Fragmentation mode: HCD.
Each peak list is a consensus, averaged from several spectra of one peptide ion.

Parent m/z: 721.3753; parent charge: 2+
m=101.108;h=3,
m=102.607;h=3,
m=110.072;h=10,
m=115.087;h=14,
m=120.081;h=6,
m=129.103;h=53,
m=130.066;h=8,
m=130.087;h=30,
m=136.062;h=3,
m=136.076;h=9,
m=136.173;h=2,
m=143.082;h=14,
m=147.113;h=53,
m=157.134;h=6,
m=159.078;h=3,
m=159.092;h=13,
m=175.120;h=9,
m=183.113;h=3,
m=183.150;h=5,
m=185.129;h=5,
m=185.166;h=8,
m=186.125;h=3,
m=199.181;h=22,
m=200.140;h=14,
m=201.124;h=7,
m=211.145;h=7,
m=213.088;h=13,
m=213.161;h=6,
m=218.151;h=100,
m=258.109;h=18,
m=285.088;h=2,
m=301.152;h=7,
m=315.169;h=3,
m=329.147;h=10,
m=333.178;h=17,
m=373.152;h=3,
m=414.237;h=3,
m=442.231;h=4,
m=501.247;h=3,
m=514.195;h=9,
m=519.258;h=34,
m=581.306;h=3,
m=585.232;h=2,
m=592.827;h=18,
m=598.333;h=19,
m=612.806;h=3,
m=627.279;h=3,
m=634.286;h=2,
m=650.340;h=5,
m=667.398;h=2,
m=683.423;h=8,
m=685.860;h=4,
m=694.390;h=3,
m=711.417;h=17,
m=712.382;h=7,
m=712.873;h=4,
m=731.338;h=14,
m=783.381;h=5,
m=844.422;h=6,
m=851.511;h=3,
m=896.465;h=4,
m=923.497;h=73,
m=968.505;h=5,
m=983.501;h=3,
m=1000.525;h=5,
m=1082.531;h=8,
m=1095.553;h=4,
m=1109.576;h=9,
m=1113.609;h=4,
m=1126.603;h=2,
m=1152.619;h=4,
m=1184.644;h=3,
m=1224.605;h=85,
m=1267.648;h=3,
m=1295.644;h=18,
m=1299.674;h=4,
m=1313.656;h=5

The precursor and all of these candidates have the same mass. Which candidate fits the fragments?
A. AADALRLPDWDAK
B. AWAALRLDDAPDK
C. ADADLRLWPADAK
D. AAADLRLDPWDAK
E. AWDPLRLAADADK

A fits best. Number of matched b and y ions: 25 for A, 6 for B, 12 for C, 21 for D and 10 for E.

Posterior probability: 0.99
Peak labels: [(218.151, "y2"), (1224.605, "b11"), (923.497, "b9"), (147.113, "y1"), (129.103, "y1-H2O"), (519.258, "y4"), (130.087, "y1-NH3"), (598.333, "b6"), (1295.644, "b12"), (592.827, "y10^2"), (258.109, "b3"), (711.417, "b7"), (333.178, "y3"), (143.082, "b2"), (200.140, "y2-H2O"), (731.338, "y6"), (115.087, "a2"), (213.088, "internal PD"), (159.092, "imm(W)"), (329.147, "b4"), (514.195, "internal PDWD"), (1109.576, "b10"), (683.423, "a7"), (201.124, "y2-NH3"), (211.145, "internal LP"), (301.152, "a4"), (157.134, "internal AL-CO"), (844.422, "y7"), (183.150, "internal LP-CO"), (650.340, "y11^2"), (185.129, "internal AL"), (1000.525, "y8"), (1299.674, "y11"), (685.860, "y12^2"), (442.231, "b5"), (1113.609, "y9"), (315.169, "y3-H2O"), (983.501, "y8-NH3"), (581.306, "b6-NH3"), (694.390, "b7-NH3"), (612.806, "b11^2"), (501.247, "y4-H2O"), (1267.648, "a12"), (1184.644, "y10"), (101.108, "imm(K)"), (373.152, "internal WDA"), (414.237, "a5"), (634.286, "y5"), (585.232, "internal PDWDA")]